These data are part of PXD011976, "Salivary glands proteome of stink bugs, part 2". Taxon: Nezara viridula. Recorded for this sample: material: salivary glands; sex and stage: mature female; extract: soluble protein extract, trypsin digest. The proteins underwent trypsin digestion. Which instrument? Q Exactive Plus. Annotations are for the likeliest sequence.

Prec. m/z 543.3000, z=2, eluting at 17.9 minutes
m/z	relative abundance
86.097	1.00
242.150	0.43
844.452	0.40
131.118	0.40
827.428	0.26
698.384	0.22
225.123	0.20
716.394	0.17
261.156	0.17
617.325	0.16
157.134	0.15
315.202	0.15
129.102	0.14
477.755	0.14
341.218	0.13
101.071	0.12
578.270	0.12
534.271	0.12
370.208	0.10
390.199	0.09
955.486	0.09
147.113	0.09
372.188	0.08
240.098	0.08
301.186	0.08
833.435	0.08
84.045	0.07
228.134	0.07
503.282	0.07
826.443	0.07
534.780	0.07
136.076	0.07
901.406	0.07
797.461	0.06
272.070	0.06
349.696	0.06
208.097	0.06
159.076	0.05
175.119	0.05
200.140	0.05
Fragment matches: 147.113: y1 +K, 261.156: y2 +N, 390.199: y3 +E, 503.282: y4 +I, 617.325: y5 +N, 716.394: y6 +V, 844.452: y7 +Q, 242.150: b2 +LQ, 370.208: b3 +Q, 129.102: y1-18, 372.188: y3-18, 698.384: y6-18, 349.696: y6-18^2+, 826.443: y7-18, 827.428: y7-17, 955.486: y8-17, 477.755: y8-18^2+, 225.123: b2-17, 200.140: int(QV-28), 228.134: int(QV), 84.045: immonium E-18, 86.097: immonium L/I, 101.071: immonium Q
Ranking:
1. LQQVNIENK | secure, 99%
Modifications: none; Monoisotopic mass: 1084.5877 Da; Error: -2.0 ppm; Intensity explained: 71%; Backbone bonds with an ion: 7 of 8; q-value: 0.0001; Protein match: 40S ribosomal protein S7 (NEZAVI_LOCUS4022, A0A9P0H0Z7); Taxon: Nezara viridula; Order taken from the database: L1-Q2